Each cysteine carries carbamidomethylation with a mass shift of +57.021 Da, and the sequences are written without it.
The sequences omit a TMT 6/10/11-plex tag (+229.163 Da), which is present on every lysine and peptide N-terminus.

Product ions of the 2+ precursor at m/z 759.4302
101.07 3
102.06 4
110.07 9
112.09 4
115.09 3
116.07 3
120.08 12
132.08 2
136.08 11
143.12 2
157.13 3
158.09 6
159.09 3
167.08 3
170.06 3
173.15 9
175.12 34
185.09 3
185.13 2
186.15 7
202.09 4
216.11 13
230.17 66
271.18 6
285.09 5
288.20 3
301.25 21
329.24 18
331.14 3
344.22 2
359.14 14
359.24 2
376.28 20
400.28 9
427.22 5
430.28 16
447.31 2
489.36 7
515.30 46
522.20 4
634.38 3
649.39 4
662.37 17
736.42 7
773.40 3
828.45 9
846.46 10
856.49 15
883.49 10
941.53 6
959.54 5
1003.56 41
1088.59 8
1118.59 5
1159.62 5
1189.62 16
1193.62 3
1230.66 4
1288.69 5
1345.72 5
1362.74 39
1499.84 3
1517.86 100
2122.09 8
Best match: VADFPSLEAALR, probability 99%
Modified residues: only the fixed ones
Calculated mass: 1516.8452 Da
Mass error: +0.4 ppm
Protein: Glucokinase (glk, Q0JY28)
Protein positions: 42-53
Taxon: Cupriavidus necator
Measured neutral mass: 1516.846 Da
Peaks accounted for:
ion	m/z
p	1517.86
cleaved tag	230.17
b3	515.30
y9	1003.56
y1	175.12
a1	301.25
b1	329.24
b4	662.37
y11	1189.62
y4	430.28
y8	856.49
Imm-F	120.08
b6	846.46
b6-H2O	828.45
b2	400.28
b8	1088.59
y2-NH3	271.18
b7-H2O	941.53
y1-NH3	158.09
y10	1118.59
b7	959.54
b9	1159.62
int PSLE	427.22
Imm-E	102.06
b10	1230.66
Imm-R-NH3	112.09
a4	634.38
int PS	185.09
int PS-H2O	167.08
y2	288.20
int AL-CO	157.13
int AL	185.13
y3	359.24

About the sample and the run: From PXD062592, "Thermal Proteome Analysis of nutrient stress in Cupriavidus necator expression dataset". The sample analysed here came from Cupriavidus necator H16. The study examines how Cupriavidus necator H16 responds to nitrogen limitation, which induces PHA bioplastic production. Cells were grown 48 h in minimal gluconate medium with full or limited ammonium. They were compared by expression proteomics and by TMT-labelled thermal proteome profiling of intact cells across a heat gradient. The peptides result from digestion with trypsin. Run on Q Exactive. Note that fragments of known charge are reported as if singly charged.